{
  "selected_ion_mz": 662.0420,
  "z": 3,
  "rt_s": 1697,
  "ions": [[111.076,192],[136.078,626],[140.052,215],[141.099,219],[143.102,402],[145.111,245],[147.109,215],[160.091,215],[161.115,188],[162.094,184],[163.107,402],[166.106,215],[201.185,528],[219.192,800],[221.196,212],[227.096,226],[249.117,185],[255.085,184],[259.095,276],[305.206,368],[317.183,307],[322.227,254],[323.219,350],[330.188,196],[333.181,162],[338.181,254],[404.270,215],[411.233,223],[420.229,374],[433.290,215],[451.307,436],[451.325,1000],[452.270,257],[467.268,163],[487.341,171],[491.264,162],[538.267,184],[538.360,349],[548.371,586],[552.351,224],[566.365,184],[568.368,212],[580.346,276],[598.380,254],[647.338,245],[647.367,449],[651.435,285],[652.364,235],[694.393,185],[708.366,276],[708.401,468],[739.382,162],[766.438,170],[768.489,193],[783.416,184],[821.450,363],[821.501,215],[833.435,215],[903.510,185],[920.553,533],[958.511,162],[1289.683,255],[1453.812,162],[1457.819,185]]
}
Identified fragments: 451.325 [y1+], 548.371 [y2+], 821.501 [y5+], 580.346 [b2+], 708.401 [b3+], 920.553 [b5+], 694.393 [y11-NH3++], 903.510 [b5-NH3+], 552.351 [a2+]
First choice: (itraq8)-FQQLVGEGTATPK(itraq8)
Estimated confidence: confident
Could also be: none
PTMs: an iTRAQ 8-plex tag on the N-terminus and an iTRAQ 8-plex tag on K13
Monoisotopic mass: 1983.1250 Da
Precursor error: -10.5 ppm
Backbone bonds with an ion: 6 of 12
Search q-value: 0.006
Neutral mass: 1983.104 Da
Stretches of unproven order: F1-Q2, L4-V5, G6-G8, T9-T11

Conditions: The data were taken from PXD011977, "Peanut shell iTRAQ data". The specimen is from Arachis hypogaea. Recorded for this sample: run type: fraction series; material: shell; extract: high-pH reversed-phase peptide fraction; itraq channels: mixed treatment conditions. Digestion enzyme: trypsin. MS used: TripleTOF 5600.